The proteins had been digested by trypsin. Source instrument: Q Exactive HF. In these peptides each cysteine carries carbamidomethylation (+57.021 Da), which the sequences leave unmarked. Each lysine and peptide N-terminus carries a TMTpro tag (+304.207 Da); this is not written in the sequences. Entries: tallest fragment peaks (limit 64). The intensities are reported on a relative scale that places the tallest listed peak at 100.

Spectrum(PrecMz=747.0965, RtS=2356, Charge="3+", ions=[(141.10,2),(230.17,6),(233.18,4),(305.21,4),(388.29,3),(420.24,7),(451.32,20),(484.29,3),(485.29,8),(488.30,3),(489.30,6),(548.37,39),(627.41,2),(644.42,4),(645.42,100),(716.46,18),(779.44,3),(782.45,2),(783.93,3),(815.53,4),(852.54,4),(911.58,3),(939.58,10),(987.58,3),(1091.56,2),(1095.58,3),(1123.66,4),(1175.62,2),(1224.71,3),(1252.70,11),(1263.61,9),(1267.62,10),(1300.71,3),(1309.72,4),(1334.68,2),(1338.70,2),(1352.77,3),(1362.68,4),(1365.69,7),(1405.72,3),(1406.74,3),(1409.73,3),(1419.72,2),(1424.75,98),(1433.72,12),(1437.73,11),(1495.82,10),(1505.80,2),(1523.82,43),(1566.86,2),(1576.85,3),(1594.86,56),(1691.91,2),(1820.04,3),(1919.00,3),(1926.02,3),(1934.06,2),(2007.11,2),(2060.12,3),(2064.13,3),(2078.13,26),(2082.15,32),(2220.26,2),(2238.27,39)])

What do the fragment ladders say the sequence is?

The precursor's neutral mass is 2238.268 Da, given m/z 747.0965 and charge 3+.

y ladder, read from the C-terminal end, beginning with water plus a proton (19.018):
y1 451.32: +432.30 = K(+304.21)
y2 548.37: +97.05 = P
y3 645.42: +97.05 = P
y4 716.46: +71.04 = A
y5 815.53: +99.07 = V
y7 987.58: +172.05 = possibly D + G (order not shown)
y 1300.71: +313.13 = a gap that this step does not resolve
y 1820.04: +519.33 = possibly K(+304.21) + S (order not shown)
MH+ exceeds the last y ion by 419.23, corresponding to D with the terminal +304.21

b ladder, starting at 1.007 for a proton, read from the N-terminus:
b1 420.24: +419.23 = D with the terminal +304.21
b2 852.54: +432.30 = K(+304.21)
b3 939.58: +87.04 = S
b5 1123.66: +184.08 = possibly P + S (order not shown)
b6 1252.70: +129.04 = E
b7 1309.72: +57.02 = G
b8 1424.75: +115.03 = D
b9 1523.82: +99.07 = V
b10 1594.86: +71.04 = A
b11 1691.91: +97.05 = P
Step from the last b ion to MH+ less water: 529.35 = possibly K(+304.21) + P (order not shown)

Putting the steps together: DKS[gap 184.08]EGDVAPPK. This is not a full sequence.

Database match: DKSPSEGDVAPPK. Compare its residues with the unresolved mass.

PS accounts for the 184.08 gap (calc. 184.085).
Peptide mass: 2238.268 Da (calculated).

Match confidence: 99%
Peaks accounted for: {"whole tag": 305.21, "b1": 420.24, "y1": 451.32, "y7-18^2": 485.29, "y2": 548.37, "y3-18": 627.41, "y3": 645.42, "y4": 716.46, "y5": 815.53, "b2": 852.54, "a3": 911.58, "b3": 939.58, "y7": 987.58, "b5": 1123.66, "a6": 1224.71, "b6": 1252.70, "y10": 1300.71, "b7": 1309.72, "b8-18": 1406.74, "b8": 1424.75, "a9": 1495.82, "b9-18": 1505.80, "b9": 1523.82, "a10": 1566.86, "b10-18": 1576.85, "b10": 1594.86, "b11": 1691.91, "y12": 1820.04}